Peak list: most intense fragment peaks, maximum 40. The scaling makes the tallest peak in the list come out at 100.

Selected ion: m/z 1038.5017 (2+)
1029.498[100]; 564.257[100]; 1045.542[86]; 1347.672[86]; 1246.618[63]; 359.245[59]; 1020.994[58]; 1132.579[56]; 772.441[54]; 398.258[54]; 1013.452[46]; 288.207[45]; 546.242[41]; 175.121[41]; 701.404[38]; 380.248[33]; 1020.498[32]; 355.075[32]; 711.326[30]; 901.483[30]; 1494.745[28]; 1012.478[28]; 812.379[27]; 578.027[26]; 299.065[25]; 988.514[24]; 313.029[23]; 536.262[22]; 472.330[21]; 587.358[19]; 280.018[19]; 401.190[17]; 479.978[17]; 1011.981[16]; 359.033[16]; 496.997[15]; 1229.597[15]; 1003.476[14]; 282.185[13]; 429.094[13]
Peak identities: 175.121: y1, 288.207: y2, 359.245: y3, 472.330: y4, 587.358: y5, 701.404: y6, 772.441: y7, 901.483: y8, 988.514: y9, 1045.542: y10, 1132.579: y11, 1246.618: y12, 1229.597: y12-NH3, 1029.498: parent-H2O²⁺
ID: C(cam)VFYFLNSGSEANDLALR (0.99)
PTMs: carbamidomethylation on C1
Explained intensity: 44%
Bond coverage: 12 of 17
Taxon: Homo sapiens

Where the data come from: Sample species: Homo sapiens. The method of fragmentation was HCD.